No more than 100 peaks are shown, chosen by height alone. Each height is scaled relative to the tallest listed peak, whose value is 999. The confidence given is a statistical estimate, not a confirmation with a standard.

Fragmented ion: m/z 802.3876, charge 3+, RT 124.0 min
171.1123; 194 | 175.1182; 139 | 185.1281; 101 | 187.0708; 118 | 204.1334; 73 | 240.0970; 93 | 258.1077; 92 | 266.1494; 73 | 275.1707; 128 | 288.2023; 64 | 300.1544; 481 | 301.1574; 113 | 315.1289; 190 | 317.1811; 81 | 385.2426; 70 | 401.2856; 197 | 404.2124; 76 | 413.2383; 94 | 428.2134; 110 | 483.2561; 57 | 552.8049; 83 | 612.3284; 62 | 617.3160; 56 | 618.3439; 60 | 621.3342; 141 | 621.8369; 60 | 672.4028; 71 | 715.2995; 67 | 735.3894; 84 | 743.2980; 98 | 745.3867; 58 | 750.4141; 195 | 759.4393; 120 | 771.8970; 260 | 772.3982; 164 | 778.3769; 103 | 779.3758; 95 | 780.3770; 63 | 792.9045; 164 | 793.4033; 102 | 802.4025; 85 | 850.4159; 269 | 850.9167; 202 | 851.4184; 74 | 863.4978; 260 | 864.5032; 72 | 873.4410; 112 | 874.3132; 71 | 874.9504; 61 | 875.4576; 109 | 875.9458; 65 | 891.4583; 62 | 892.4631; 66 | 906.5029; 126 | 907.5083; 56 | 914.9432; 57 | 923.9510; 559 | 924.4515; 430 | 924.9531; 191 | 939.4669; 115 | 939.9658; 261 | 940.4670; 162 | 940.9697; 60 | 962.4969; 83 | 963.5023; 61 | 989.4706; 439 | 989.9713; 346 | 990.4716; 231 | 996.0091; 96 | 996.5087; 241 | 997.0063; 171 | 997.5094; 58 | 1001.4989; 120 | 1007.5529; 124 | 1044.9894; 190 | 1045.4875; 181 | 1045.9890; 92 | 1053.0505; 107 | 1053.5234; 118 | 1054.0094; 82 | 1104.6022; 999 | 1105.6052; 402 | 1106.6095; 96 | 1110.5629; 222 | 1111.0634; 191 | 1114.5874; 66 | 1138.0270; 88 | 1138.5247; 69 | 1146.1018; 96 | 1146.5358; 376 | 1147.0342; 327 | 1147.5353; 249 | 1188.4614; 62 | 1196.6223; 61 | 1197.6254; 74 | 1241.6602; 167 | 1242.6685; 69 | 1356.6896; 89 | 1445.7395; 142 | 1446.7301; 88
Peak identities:
y10	1104.6022
y16(2+)	923.9510
b3	300.1544
y17(2+)	989.4706
y16(2+) iso1	924.4515
y10 iso1	1105.6052
y20(2+)	1146.5358
y17(2+) iso1	989.9713
y20(2+) iso1	1147.0342
y15(2+)	850.4159
y20(2+) iso2	1147.5353
y17(2+) iso2	990.4716
y15(2+) iso1	850.9167
y3	401.2856
b2	171.1123
y16(2+) iso2	924.9531
internal-GEQ	315.1289
y18-NH3(2+)	1044.9894
y18-NH3(2+) iso1	1045.4875
y11	1241.6602
y14(2+)	792.9045
y11(2+)	621.3342
y1	175.1182
y8	906.5029
y9	1007.5529
y7	759.4393
internal-GE	187.0708
b3 iso1	301.1574
b4	428.2134
y14(2+) iso1	793.4033
y10 iso2	1106.6095
internal-EQ-H2O	240.0970
internal-EQ	258.1077
y18-NH3(2+) iso2	1045.9890
y12	1356.6896
y20-NH3(2+)	1138.0270
y13(2+)	735.3894
y10(2+)	552.8049
y15(2+) iso2	851.4184
y6	672.4028
y11 iso1	1242.6685
y20-NH3(2+) iso1	1138.5247
y2	288.2023
y11-H2O(2+)	612.3284
y11(2+) iso1	621.8369
y16-H2O(2+)	914.9432
y8 iso1	907.5083
Matches:
#1 IGEQMFDDLDHPTFSGVDLLR - tentative
#2 LGEQMFDDLDHPTFSGVDLLR - tentative
I/L variants: identical fragment masses.
Observed mass: 2404.141 Da
Probable second peptide in the scan: LADLLEAQRGELMALC[Carbamidomethyl]TLEAGK [z=3] - b2 185.1281, y2 204.1334, y3 275.1707, y4 404.2124, b4 413.2383, y6 618.3439, y7 778.3769, y8 891.4583, y9 962.4969, b11 1196.6223

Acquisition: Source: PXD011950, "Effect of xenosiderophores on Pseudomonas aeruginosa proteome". Material from Pseudomonas aeruginosa PAO1 was analysed. Digestion: trypsin. Spectrometer: Q Exactive.